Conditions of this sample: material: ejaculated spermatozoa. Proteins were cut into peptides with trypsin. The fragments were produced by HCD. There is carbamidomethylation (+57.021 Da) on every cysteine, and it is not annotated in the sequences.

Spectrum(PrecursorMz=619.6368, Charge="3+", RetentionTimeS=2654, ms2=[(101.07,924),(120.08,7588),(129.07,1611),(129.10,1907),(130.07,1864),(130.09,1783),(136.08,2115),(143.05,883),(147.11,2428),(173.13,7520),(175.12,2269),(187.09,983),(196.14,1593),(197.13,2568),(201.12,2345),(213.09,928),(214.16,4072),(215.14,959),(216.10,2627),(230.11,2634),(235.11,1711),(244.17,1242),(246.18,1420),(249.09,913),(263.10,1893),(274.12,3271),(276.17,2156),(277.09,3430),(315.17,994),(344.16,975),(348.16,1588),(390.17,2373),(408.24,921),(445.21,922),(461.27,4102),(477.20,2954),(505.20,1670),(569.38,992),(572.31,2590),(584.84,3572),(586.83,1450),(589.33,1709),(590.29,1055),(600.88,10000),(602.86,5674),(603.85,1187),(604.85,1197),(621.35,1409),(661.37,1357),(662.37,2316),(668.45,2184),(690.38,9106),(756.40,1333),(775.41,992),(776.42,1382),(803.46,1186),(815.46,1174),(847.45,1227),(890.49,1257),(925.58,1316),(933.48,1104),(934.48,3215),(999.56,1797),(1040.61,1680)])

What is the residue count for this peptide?
16 residues long.

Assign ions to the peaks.
101.07 -> Q immonium; 120.08 -> F immonium; 129.10 -> y1-H2O; 130.09 -> y1-NH3; 147.11 -> y1; 173.13 -> a2; 201.12 -> b2; 246.18 -> y2; 315.17 -> internal SQV; 344.16 -> internal QSQ; 348.16 -> b3; 390.17 -> internal LM[+15.9949]E; 445.21 -> internal TQSQ; 461.27 -> y4; 477.20 -> b4; 505.20 -> internal M[+15.9949]EID; 572.31 -> y5-NH3; 589.33 -> y5; 590.29 -> b5; 690.38 -> y6; 803.46 -> y7; 890.49 -> y8

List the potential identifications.
SLM[+15.9949]EIDFDSITQSQVK (confidence 99%)

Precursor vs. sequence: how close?
The calculated m/z comes out at 619.6364, for an error of +0.7 ppm.